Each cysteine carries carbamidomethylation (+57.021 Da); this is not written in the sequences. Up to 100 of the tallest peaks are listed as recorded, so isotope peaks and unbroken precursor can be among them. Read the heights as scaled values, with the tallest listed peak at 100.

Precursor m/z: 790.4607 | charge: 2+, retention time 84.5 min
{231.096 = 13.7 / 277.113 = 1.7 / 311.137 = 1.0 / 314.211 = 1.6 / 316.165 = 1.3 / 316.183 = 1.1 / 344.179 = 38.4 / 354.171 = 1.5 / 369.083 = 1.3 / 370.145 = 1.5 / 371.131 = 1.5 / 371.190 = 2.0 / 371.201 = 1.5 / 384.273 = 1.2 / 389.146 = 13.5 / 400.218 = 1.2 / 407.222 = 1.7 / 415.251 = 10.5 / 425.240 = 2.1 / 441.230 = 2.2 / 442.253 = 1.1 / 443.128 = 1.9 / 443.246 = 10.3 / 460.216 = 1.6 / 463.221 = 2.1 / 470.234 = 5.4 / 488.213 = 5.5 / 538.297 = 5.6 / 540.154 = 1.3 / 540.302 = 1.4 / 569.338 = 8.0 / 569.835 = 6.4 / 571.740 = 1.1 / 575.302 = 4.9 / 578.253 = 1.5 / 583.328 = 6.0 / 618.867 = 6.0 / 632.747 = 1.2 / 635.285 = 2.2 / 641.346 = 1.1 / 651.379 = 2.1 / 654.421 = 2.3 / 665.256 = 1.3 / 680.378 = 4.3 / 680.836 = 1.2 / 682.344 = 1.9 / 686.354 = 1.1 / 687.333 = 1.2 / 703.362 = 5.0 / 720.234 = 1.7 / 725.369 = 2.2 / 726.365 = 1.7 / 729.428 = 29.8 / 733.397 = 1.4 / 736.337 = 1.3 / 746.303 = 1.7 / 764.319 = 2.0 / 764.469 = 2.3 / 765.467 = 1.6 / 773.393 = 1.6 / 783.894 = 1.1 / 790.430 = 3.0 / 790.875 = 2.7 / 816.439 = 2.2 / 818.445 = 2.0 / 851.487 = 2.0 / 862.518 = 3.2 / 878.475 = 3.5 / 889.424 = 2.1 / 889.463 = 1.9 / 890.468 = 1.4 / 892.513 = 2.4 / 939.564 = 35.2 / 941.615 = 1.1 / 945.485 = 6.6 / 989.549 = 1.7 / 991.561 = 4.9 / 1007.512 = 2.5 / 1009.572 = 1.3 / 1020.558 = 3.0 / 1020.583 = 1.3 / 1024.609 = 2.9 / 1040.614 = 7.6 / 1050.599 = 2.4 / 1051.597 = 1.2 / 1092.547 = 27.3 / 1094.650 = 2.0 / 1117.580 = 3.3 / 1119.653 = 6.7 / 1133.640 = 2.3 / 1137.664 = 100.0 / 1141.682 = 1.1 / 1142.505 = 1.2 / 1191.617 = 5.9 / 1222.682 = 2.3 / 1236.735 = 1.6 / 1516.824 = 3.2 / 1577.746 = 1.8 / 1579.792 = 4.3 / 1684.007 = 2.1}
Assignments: y_6 729.428, y_8 939.564, y_9 1040.614, y_10 1137.664, y_10^2 569.338, y_11 1236.735, y_11^2 618.867, b_2 231.096, b_3 344.179, b_4 443.246, b_5 540.302, b_6 641.346, b_8 851.487, y_10-H2O 1119.653, b_4-H2O 425.240, a_3 316.183, a_4 415.251, internal PVCLI 583.328, internal PLPVCL 680.378, y_10^2 iso1 569.835
Interpretation: TELVPTPLPVCLIK 0.99
Modified residues: only the fixed ones
Chemical formula: C73H126N16O20S
Cleavages seen: 6 of 13
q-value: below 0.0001
Observed mass: 1578.907 Da
Stretches of unproven order: T1-E2, P7-L8, P9-K14
Apparently also in the isolation window: SDWVFELQELEGK [z=2] - b_3 389.146, b_4 488.213, y_5 575.302, y_6 703.362, b_6 764.319, y_7 816.439, y_8 945.485, y_9 1092.547, y_10 1191.617

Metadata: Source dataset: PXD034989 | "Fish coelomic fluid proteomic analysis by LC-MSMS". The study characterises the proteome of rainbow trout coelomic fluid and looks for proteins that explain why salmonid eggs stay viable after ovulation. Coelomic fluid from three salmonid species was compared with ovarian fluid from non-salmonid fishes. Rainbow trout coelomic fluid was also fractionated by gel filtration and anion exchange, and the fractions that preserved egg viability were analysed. The protease used was trypsin. The instrument was timsTOF Pro.